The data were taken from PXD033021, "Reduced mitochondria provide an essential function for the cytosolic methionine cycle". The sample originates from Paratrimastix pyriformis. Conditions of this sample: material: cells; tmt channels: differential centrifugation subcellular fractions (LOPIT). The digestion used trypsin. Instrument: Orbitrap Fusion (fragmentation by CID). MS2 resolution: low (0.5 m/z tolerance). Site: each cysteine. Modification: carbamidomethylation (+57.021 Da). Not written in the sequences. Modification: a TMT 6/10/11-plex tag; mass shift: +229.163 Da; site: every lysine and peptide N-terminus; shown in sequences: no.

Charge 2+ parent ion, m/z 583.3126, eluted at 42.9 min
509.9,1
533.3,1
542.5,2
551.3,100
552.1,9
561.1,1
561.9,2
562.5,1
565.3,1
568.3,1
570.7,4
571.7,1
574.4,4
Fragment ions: nothing assigned
Peptide: TNM[Oxidation]LASAGR - about even, 60%
Observed mass: 1164.611 Da